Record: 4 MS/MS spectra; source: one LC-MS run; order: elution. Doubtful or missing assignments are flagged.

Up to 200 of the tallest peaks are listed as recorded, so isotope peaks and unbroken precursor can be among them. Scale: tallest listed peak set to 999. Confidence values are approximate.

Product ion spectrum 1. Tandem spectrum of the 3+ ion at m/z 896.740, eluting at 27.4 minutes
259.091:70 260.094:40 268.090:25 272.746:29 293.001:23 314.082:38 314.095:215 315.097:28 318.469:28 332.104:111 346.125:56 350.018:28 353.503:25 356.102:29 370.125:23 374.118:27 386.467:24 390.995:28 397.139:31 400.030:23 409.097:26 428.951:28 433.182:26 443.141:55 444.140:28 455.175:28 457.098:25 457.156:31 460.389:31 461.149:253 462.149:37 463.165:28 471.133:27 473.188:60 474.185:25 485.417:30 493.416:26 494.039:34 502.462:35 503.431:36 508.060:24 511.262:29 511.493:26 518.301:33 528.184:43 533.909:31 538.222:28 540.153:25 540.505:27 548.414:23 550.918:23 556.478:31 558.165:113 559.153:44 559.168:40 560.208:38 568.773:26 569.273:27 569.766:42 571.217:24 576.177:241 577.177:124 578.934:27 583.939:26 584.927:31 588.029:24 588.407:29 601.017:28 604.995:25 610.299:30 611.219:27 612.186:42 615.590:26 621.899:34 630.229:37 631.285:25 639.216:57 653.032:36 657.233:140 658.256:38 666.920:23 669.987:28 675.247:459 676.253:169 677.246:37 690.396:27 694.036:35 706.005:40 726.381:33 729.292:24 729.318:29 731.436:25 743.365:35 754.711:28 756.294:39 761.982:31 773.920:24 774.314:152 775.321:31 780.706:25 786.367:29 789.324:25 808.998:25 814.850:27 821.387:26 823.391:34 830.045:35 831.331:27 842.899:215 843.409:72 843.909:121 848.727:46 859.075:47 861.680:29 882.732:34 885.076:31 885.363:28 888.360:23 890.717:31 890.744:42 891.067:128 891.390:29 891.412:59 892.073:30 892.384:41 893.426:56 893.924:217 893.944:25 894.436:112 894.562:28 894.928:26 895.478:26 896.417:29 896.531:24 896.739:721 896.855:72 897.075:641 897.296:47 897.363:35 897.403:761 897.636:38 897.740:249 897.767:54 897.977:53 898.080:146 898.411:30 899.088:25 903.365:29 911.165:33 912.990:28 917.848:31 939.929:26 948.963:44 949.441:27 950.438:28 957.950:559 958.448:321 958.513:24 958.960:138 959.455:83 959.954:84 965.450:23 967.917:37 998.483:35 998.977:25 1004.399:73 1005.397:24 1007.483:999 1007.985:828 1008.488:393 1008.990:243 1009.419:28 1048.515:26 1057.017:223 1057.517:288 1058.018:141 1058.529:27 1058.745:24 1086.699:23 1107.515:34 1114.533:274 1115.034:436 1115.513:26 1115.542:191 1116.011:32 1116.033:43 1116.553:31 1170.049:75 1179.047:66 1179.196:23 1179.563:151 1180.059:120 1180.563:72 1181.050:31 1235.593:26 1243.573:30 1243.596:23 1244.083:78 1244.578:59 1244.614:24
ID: DSEEDVVETPAVSH(cam)DEHTHQEIK
Estimated confidence: very low
Lower-ranked matches: DSEEDVVETPAVSHDEHTH(cam)QEIK - very low; DSEEDVVETPAVSHDEH(cam)THQEIK - very low
Precursor neutral mass: 2687.198 Da
Peaks accounted for under the best match: internal EE (259.09), b3-H2O (314.10), b3-H2O M+1 (315.10), b3 (332.10), internal SEE (346.13), internal EED (374.12), b4-H2O (443.14), b4-H2O M+1 (444.14), b4 (461.15), b4 M+1 (462.15), internal EEDV (473.19), y8++ (511.26), b5-H2O (558.17), b5-H2O M+1 (559.17), y9++ (568.77), y9++ M+1 (569.27), b5 (576.18), b5 M+1 (577.18), b6-H2O (657.23), b6 (675.25), b6 M+1 (676.25), b7-H2O (756.29), b7 (774.31), b7 M+1 (775.32), y20+++ (786.37), y14++ (842.90), parent-H2O+++ (890.74), parent-NH3+++ (891.07), y15++ (893.43), parent+++ (896.74), parent+++ M+1 (897.08), parent+++ M+2 (897.40), parent+++ M+3 (897.74), b8 (903.37), y16-NH3++ (949.44), y16++ (957.95), y16++ M+1 (958.45), y17-H2O++ (998.48), y17-H2O++ M+1 (998.98), b9 (1004.40), b9 M+1 (1005.40), y17++ (1007.48), y17++ M+1 (1007.99), y17++ M+2 (1008.49), y17++ M+3 (1008.99), y18-NH3++ (1048.52), y18++ (1057.02), y18++ M+1 (1057.52), y18++ M+2 (1058.02), y18++ M+3 (1058.53), y19++ (1114.53), y19++ M+1 (1115.03), y19++ M+2 (1115.54), y20-H2O++ (1170.05), y20++ (1179.05), y21++ (1243.57), y21++ M+1 (1244.08), y21++ M+2 (1244.58)

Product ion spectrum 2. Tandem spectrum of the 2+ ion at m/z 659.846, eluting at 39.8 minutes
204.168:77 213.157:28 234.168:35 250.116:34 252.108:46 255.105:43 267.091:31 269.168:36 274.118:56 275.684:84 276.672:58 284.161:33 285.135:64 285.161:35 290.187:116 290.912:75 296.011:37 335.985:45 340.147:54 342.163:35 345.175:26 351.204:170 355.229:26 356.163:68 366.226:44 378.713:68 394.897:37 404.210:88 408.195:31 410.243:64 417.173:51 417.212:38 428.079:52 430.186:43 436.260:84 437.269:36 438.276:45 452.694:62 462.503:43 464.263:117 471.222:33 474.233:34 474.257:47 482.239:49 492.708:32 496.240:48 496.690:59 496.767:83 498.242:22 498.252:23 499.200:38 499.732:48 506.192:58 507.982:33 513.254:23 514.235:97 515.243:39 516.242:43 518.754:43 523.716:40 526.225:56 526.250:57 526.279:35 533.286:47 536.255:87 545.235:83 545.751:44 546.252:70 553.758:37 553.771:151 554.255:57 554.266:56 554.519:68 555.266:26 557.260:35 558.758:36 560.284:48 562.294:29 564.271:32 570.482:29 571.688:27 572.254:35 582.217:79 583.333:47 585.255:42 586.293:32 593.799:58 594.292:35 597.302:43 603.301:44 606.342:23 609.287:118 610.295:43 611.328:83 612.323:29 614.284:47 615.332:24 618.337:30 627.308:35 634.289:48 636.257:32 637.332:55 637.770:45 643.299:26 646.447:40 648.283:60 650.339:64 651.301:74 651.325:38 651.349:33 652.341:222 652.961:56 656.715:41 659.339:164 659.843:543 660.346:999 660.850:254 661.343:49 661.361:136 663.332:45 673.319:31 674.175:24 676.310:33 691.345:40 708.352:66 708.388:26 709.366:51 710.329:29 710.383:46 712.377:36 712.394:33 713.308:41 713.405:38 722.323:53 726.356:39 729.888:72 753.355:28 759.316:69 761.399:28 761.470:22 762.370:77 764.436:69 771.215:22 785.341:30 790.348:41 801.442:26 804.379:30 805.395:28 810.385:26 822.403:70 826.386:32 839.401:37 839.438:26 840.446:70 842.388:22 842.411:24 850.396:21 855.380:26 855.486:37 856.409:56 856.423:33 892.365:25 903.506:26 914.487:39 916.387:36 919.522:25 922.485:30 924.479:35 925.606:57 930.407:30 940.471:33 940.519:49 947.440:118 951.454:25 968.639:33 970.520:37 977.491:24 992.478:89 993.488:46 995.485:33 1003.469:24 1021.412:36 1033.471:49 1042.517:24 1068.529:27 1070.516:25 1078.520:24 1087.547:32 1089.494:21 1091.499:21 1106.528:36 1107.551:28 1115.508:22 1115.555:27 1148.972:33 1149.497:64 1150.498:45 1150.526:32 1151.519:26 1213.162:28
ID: LVNHFVEE(cam)FK
Estimated confidence: very low
Lower-ranked matches: LVNHFVE(cam)EFK - very low; LVNHFVEEFK(cam) - very low
Precursor neutral mass: 1317.677 Da
Peaks accounted for under the best match: b2 (213.16), b4 (464.26), b8++ (513.25), y8++ (553.77), a5 (583.33), b5-NH3 (594.29), y9++ (603.30), y4 (609.29), y4 M+1 (610.30), b5 (611.33), parent-NH3++ (651.33), parent++ (659.84), y5 (708.35), b6 (710.38), b7-NH3 (822.40), b7 (839.44), y7 (992.48), y7 M+1 (993.49), y8-NH3 (1089.49), y8 (1106.53)

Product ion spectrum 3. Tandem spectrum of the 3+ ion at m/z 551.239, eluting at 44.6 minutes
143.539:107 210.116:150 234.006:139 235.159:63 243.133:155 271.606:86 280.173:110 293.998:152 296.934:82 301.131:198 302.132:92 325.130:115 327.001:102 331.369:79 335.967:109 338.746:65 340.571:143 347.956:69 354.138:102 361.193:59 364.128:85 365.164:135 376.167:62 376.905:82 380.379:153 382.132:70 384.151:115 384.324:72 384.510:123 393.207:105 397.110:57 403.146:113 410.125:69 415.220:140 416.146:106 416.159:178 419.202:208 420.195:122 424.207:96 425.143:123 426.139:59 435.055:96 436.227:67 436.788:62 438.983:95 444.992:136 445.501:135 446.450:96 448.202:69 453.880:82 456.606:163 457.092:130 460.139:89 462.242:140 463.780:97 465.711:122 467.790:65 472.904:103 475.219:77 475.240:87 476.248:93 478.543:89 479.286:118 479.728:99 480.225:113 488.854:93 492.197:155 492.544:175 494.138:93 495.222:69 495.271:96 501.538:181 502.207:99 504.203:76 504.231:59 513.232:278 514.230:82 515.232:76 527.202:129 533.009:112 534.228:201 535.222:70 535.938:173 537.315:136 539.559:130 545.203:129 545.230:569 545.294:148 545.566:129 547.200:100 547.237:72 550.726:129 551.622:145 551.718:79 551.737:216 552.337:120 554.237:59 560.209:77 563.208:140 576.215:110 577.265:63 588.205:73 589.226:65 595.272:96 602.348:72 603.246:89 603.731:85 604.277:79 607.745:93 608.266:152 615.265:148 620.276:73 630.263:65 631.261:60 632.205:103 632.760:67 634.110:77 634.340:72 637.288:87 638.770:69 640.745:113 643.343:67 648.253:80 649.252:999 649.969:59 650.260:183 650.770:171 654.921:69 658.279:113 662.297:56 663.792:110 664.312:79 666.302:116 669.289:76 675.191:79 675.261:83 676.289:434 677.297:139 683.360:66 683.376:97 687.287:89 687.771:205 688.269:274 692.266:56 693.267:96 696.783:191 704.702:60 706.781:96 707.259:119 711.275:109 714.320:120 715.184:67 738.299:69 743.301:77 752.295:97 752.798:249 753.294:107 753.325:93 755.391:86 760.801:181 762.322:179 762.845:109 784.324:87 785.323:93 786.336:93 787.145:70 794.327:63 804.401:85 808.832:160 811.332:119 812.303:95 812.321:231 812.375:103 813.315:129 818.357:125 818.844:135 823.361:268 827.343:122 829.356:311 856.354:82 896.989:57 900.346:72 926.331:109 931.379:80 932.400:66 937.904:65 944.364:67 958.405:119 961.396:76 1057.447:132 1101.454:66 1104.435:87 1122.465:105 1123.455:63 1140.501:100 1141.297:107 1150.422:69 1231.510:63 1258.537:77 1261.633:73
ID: QLH(cam)DDYFYHDEL
Estimated confidence: very low
Lower-ranked matches: (cam)-QLHDDYFYHDEL - very low
Precursor neutral mass: 1650.695 Da
Peaks accounted for under the best match: y2-H2O (243.13), b5-NH3++ (325.13), y3 (376.17), internal HDE (382.13), b3-NH3 (419.20), internal H(cam)DD (425.14), b3 (436.23), y4-H2O (495.22), y4 (513.23), b4-NH3 (534.23), parent-H2O+++ (545.23), parent-H2O+++ M+1 (545.57), internal H(cam)DDY (588.21), internal DYFY (589.23), b9-NH3++ (630.26), b9++ (638.77), b5-NH3 (649.25), b5-NH3 M+1 (650.26), y5-H2O (658.28), y5 (676.29), y5 M+1 (677.30), b10-H2O++ (687.29), b10-NH3++ (687.77), b10-NH3++ M+1 (688.27), y10-H2O++ (696.78), b11-NH3++ (752.30), y11-H2O++ (753.33), b11++ (760.80), y11++ (762.32), b6-H2O (811.33), b6-NH3 (812.32), y6 (823.36), b6 (829.36), b7-H2O (958.41), y8 (1101.45), b8-NH3 (1122.47), b9-H2O (1258.54)

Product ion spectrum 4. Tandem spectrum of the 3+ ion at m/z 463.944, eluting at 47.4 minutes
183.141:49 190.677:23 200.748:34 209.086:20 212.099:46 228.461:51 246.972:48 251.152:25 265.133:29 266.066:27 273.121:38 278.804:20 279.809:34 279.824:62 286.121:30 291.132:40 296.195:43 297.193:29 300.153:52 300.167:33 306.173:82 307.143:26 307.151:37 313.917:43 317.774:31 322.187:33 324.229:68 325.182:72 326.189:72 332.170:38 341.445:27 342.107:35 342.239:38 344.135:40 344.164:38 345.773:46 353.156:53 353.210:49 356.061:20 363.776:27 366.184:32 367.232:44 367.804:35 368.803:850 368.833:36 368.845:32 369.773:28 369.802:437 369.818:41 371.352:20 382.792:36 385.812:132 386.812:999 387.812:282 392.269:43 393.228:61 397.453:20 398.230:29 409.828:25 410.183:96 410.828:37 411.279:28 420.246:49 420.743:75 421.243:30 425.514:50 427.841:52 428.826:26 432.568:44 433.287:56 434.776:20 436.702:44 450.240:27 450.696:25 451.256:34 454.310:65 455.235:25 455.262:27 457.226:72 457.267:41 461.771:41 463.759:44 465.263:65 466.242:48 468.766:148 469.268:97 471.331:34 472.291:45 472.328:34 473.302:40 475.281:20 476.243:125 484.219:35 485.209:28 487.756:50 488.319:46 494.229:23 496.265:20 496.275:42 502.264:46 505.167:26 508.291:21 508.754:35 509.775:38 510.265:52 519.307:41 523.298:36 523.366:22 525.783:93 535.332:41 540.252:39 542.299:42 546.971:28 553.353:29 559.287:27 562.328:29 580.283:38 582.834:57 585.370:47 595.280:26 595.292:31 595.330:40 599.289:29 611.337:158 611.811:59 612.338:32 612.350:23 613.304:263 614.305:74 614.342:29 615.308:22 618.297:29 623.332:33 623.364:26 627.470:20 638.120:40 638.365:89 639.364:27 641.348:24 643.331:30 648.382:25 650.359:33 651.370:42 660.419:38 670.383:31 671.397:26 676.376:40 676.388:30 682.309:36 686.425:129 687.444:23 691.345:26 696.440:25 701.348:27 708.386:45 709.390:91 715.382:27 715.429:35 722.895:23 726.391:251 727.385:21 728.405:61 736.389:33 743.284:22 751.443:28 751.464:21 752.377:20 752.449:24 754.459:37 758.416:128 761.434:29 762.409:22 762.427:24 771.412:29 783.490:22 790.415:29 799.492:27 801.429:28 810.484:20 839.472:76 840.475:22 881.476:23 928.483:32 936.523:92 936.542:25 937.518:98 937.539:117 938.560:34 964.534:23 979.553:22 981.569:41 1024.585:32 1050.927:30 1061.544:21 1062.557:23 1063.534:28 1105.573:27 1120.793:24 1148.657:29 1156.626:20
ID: LLLNPLLHGSAGGK
Estimated confidence: moderate
Precursor neutral mass: 1388.810 Da
Peaks accounted for: y7++ (307.15), y9++ (420.25), b4 (454.31), y10++ (468.77), y10++ M+1 (469.27), y6 (476.24), y11++ (525.78), y7-H2O (595.29), y7 (613.30), y7 M+1 (614.31), y7 M+2 (615.31), y8-H2O (708.39), y8 (726.39), y9 (839.47), y9 M+1 (840.48), y10 (936.52), y10 M+1 (937.52)

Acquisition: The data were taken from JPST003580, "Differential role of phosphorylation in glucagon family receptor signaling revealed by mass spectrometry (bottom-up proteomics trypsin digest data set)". Material from Homo sapiens was analysed. Sample details: strain: FreeStyle 293-F; material: cells; treatment: vehicle (DMSO); time: 10 min. Digestion enzyme: trypsin.